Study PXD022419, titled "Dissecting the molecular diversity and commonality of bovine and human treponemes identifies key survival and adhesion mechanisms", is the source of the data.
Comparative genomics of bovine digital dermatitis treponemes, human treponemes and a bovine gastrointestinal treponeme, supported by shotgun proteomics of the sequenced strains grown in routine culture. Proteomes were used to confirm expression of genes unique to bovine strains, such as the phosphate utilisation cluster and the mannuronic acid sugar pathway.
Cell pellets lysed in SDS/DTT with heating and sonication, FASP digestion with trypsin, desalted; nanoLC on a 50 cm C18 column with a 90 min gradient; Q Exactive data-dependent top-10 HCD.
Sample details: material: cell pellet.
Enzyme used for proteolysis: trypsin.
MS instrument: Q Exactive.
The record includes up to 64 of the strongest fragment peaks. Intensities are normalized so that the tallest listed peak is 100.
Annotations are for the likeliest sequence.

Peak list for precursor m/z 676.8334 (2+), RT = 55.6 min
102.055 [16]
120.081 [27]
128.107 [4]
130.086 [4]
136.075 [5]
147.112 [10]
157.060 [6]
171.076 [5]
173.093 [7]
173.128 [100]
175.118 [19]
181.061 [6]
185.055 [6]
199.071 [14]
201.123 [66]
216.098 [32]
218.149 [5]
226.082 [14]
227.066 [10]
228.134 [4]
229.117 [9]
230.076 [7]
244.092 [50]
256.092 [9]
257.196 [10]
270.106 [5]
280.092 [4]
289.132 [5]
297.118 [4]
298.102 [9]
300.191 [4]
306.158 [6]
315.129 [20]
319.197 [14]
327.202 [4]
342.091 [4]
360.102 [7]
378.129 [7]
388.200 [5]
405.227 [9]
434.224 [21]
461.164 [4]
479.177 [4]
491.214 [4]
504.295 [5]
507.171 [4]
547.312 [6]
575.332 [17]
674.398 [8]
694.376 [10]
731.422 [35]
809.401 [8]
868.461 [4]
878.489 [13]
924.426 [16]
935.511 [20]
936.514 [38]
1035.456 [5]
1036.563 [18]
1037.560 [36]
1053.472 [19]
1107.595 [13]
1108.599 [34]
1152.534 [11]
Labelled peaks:
| m/z | ion |
|---|---|
| 102.055 | E immonium |
| 120.081 | F immonium |
| 130.086 | y1-NH3 |
| 147.112 | y1 |
| 173.128 | a2 |
| 201.123 | b2 |
| 218.149 | y2 |
| 300.191 | b3 |
| 319.197 | y3 |
| 342.091 | internal-EDD-H2O |
| 360.102 | internal-EDD |
| 378.129 | internal-DDF |
| 434.224 | y4 |
| 491.214 | internal-DDFI |
| 507.171 | internal-EDDF |
| 547.312 | y5 |
| 694.376 | y6 |
| 809.401 | y7 |
| 924.426 | y8 |
| 1035.456 | y9-H2O |
| 1053.472 | y9 |
| 1152.534 | y10 |
Rank 1: SLVEDDFIDTAK [medium, 65%]; alternatively SLVEDDFLDTAK [very low, 30%]
Further peaks fit a co-eluting peptide: NEATGFGVAVVMR, 2+, precursor 675.84. Ions: y1 175.118, b2 244.092, y2 306.158, b3 315.129, y3 405.227, y4 504.295, y5 575.332, y6 674.398, y7 731.422, y8 878.489, y9 935.511, y10 1036.563, y11 1107.595